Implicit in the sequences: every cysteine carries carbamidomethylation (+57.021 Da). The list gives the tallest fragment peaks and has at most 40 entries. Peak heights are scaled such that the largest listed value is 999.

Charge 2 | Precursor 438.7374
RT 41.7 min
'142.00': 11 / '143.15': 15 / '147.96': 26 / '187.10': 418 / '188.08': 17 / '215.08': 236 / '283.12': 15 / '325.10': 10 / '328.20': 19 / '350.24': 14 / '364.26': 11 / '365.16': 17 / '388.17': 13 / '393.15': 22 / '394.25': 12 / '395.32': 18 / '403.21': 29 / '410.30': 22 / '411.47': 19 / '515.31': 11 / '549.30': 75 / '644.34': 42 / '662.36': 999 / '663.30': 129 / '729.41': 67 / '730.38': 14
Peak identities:
* 147.96 = y1 +E
* 549.30 = y5
* 662.36 = y6 +L
* 215.08 = b2 +TI
* 729.41 = b7
* 403.21 = y4-H2O
* 644.34 = y6-H2O
* 187.10 = a2
* 663.30 = y6 iso1
* 730.38 = b7 iso1
Suggested sequence: TILKGSEE, 98%
Chemical formula: C37H65N9O15; Calculated mass: 875.4600 Da; Precursor error: +0.3 ppm; Observed mass: 875.460 Da

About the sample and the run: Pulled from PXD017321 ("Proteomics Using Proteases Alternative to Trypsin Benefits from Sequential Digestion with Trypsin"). Biological source: Schizosaccharomyces pombe OY26. Recorded for this sample: strain: oy26; material: whole cell lysate; extract: in-gel digest with GluC. Enzyme: Glu-C. Recorded with CID fragmentation (instrument: LTQ Orbitrap Elite). Fragments were measured at unit resolution, so match them within 0.5 m/z.